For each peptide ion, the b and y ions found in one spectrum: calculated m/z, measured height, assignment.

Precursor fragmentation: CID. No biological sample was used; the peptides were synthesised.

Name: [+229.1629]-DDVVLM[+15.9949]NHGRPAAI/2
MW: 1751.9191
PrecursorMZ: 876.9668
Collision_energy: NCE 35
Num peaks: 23
345.197 272 b(1)
460.224 726 b(2)
559.292 363 b(3)
584.352 363 y(6)
585.295 182 b(8) 2+
613.805 182 b(9) 2+
647.358 182 y(12) 2+
658.361 545 b(4)
691.856 818 b(10) 2+
704.872 272 y(13) 2+
721.410 272 y(7)
740.382 182 b(11) 2+
771.445 636 b(5)
775.901 272 b(12) 2+
811.420 999 b(13) 2+
835.453 908 y(8)
918.480 182 b(6)
982.489 182 y(9)
1032.523 272 b(7)
1095.573 182 y(10)
1194.641 91 y(11)
1293.710 454 y(12)
1408.737 182 y(13)

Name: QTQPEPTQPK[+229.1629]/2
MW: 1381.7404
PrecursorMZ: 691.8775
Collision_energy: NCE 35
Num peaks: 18
230.114 40 b(2)
358.172 110 b(3)
376.276 40 y(1)
400.247 180 y(5) 2+
455.225 20 b(4)
473.328 999 y(2)
513.295 839 y(7) 2+
577.324 280 y(8) 2+
584.267 130 b(5)
601.387 100 y(3)
627.848 20 y(9) 2+
681.320 20 b(6)
702.435 30 y(4)
782.368 50 b(7)
799.488 739 y(5)
910.427 130 b(8)
928.530 20 y(6)
1025.583 739 y(7)

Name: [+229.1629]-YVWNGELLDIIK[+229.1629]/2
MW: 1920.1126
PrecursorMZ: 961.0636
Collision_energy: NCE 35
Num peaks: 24
376.276 370 y(1)
393.234 330 b(1)
472.323 30 y(6) 2+
489.360 250 y(2)
492.302 360 b(2)
602.444 759 y(3)
678.381 170 b(3)
717.471 270 y(4)
764.950 70 y(11) 2+
792.424 280 b(4)
830.555 220 y(5)
849.446 90 b(5)
943.639 390 y(6)
978.488 330 b(6)
1072.682 90 y(7)
1091.572 260 b(7)
1129.703 300 y(8)
1204.656 290 b(8)
1243.746 290 y(9)
1319.683 999 b(9)
1429.825 470 y(10)
1432.767 300 b(10)
1528.894 260 y(11)
1545.851 310 b(11)